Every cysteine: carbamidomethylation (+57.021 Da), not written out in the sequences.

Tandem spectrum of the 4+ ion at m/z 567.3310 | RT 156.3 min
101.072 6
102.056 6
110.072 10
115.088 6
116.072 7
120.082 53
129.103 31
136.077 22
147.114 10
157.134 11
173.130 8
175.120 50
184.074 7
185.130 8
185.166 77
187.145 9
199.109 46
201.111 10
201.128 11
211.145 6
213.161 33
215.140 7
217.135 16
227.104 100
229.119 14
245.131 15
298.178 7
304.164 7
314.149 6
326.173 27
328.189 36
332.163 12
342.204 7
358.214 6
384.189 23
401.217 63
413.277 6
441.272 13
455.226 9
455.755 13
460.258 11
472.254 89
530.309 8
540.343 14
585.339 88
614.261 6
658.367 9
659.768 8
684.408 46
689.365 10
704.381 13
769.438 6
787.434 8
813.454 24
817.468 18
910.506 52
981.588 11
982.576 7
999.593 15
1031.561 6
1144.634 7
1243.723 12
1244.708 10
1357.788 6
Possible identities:
1. VLDLVKPFSPFLPEVIAPER - almost certain, 99%
Mods: none
Molecular formula: C109H172N24O28
Error: +7.8 ppm
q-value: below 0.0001
Order not fixed by the main ion series: V1-L2, K6-S9, P10-F11
Peaks accounted for: 102.056 -> immonium E | 120.082 -> immonium F | 157.134 -> int. IA-CO | 175.120 -> y1 | 185.130 -> int. IA | 185.166 -> a2 | 199.109 -> int. PE-CO | 201.111 -> y3++ | 211.145 -> int. LP | 213.161 -> b2 | 217.135 -> int. PF-CO | 227.104 -> int. PE | 229.119 -> int. LD | 245.131 -> int. PF | 304.164 -> y2 | 314.149 -> int. PFS-H2O | 326.173 -> int. PEV | 328.189 -> b3 | 332.163 -> int. PFS | 342.204 -> int. LDL | 358.214 -> int. PFL | 384.189 -> y3-NH3 | 401.217 -> y3 | 413.277 -> a4 | 441.272 -> b4 | 455.226 -> y4-NH3 | 455.755 -> y8++ | 460.258 -> int. KPFS | 472.254 -> y4 | 540.343 -> b5 | 585.339 -> y5 | 684.408 -> y6 | 813.454 -> y7 | 910.506 -> y8 | 981.588 -> b9-H2O | 982.576 -> b9-NH3 | 999.593 -> b9 | 1243.723 -> b11

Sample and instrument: This sample is of Candida albicans origin. Isolated mitochondria; filter-aided sample preparation with trypsin digestion on 30 kDa spin filters; LC-MS/MS on an LTQ Orbitrap Elite. Enzyme: trypsin. These are HCD spectra acquired on LTQ Orbitrap Elite.